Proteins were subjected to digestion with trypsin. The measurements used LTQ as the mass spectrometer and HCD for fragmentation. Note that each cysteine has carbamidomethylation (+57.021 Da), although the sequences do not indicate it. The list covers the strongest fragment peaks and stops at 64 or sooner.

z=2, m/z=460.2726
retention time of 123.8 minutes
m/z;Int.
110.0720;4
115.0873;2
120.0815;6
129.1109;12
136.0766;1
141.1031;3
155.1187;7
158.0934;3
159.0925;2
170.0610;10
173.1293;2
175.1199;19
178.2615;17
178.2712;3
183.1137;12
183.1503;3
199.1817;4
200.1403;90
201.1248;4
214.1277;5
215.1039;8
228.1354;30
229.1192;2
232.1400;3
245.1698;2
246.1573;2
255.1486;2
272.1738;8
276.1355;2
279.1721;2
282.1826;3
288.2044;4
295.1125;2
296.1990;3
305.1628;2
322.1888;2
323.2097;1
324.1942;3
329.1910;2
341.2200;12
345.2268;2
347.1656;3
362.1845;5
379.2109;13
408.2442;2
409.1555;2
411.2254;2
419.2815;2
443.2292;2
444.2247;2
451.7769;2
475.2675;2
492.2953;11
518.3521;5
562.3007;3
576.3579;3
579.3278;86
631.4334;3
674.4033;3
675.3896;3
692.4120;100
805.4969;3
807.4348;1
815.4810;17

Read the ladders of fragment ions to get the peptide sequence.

For precursor m/z 460.2726 and charge 2+: neutral mass 918.531 Da.

y ions read from the C-terminal end; the starting point is water plus a proton (19.018):
y1 175.1199: +156.1021 = R
y2 322.1888: +147.0689 = F
y3 379.2109: +57.0221 = G
y4 492.2953: +113.0844 = L/I
y5 579.3278: +87.0325 = S
y6 692.4120: +113.0842 = L/I
y7 805.4969: +113.0849 = L/I
From the end of the y ladder to the whole peptide (MH+): 114.04 = N

The b series is read from the N-terminus and starts from a proton (1.007):
b2 228.1354: +227.1281 = a gap that may be A + R, or L/I + N, or Q + V (this step gives no order)
b3 341.2200: +113.0846 = L/I

So the match is NLISLGFR, and its mass works out to 918.529 Da. The mass differences alone cannot distinguish L from I.

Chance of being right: 99%
Fragment ions: 120.0815 [Imm-F], 158.0934 [y1-NH3], 173.1293 [int IS-CO], 175.1199 [y1], 183.1137 [int IS-H2O], 200.1403 [a2], 201.1248 [int IS], 228.1354 [b2], 305.1628 [y2-NH3], 322.1888 [y2], 323.2097 [b3-H2O], 324.1942 [b3-NH3], 341.2200 [b3], 362.1845 [y3-NH3], 379.2109 [y3], 411.2254 [b4-NH3], 475.2675 [y4-NH3], 492.2953 [y4], 562.3007 [y5-NH3], 579.3278 [y5], 674.4033 [y6-H2O], 675.3896 [y6-NH3], 692.4120 [y6], 805.4969 [y7]